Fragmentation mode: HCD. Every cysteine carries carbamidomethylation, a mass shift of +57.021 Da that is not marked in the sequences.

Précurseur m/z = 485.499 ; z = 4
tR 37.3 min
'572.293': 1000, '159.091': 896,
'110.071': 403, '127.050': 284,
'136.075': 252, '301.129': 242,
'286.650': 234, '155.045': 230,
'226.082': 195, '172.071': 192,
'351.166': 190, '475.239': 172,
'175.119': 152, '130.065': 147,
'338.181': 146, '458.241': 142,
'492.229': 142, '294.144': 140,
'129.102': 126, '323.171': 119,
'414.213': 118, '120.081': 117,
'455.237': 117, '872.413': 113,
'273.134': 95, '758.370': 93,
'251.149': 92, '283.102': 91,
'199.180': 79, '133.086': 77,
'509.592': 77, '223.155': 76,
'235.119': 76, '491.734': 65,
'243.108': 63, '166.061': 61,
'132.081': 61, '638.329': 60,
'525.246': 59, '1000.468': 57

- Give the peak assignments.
  175.119 y1 +R, 338.181 y2 +Y, 475.239 y3 +H, 572.293 y4 +P, 286.650 y4^2, 758.370 y5 +W, 872.413 y6 +N, 1000.468 y7 +Q, 455.237 y10^3 +HLI, 509.592 y11^3 +Y, 172.071 b2 +GN, 492.229 y7-NH3^2, 155.045 b2-NH3, 283.102 b3-NH3, 223.155 internal HL-CO, 235.119 internal PH, 243.108 internal NQ, 251.149 internal HL, 273.134 internal YH-CO, 301.129 internal YH, 414.213 internal LYH, 110.071 immonium H, 136.075 immonium Y, 159.091 immonium W

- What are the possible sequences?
  GNQLYHLIQNWPHYR
Confidence: secure

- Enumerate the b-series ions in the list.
  b2.